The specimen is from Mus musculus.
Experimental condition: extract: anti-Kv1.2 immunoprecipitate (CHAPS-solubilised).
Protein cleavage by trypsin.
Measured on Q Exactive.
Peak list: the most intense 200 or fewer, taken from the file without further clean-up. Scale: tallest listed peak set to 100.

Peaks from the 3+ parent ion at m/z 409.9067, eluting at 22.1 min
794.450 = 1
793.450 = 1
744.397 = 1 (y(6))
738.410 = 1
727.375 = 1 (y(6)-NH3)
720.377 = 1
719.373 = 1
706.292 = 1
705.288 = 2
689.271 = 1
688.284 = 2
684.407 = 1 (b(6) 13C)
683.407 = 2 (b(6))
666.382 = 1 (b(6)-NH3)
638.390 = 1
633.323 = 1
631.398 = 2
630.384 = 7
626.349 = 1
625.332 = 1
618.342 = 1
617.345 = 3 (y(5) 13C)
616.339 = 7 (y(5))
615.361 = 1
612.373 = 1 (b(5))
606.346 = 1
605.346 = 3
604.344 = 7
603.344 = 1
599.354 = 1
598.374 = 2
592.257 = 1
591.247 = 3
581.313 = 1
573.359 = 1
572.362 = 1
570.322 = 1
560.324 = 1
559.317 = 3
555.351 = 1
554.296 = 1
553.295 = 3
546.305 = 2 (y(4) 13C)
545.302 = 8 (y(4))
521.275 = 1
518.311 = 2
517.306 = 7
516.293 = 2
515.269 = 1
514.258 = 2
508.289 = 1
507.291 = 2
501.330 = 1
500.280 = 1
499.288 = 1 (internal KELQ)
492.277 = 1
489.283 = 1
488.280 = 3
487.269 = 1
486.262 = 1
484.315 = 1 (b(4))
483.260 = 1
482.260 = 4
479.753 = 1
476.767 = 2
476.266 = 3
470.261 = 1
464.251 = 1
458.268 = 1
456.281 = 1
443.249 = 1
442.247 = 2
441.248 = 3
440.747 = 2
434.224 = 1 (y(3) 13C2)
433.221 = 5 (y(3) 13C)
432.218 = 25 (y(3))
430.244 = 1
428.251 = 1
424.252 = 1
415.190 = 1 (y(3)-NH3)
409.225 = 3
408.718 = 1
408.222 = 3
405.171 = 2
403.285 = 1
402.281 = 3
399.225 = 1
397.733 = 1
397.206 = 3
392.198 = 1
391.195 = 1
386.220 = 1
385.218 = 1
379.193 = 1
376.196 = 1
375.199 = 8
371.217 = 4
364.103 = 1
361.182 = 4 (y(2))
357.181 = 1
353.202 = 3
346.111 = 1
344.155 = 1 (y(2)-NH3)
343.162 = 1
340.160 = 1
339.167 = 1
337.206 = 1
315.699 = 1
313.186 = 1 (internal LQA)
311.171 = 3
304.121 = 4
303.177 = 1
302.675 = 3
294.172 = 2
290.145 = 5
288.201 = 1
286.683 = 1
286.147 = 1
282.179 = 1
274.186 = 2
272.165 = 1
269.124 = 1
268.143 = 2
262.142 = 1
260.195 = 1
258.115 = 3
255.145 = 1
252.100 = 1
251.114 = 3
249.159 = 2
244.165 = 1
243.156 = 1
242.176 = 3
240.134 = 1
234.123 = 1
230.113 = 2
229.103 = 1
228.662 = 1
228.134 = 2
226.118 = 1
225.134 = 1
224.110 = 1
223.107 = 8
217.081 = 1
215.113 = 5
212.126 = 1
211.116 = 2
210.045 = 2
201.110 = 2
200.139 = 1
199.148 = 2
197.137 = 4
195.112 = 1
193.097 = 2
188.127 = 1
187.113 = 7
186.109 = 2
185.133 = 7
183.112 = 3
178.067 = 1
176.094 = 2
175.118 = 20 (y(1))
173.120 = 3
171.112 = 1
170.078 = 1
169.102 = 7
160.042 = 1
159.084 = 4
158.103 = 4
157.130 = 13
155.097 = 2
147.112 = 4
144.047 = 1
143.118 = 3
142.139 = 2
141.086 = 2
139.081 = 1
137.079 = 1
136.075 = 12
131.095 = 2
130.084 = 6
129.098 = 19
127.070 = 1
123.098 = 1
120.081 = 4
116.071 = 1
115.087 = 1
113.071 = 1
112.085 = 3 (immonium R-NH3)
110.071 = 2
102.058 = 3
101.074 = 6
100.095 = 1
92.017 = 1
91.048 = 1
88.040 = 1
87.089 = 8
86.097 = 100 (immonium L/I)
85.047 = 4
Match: LKELQAIAE[Carbamidomethyl]R - 0.90
PTMs: carbamidomethylation on E9 | Calculated mass: 1226.6983 Da | Error: -0.0 ppm | Share of listed intensity explained: 33% | Source protein: Voltage-gated potassium channel subunit beta-2 (Kcnab2, P62482) | Residues: 289-298 | Order taken from the database: L1-L4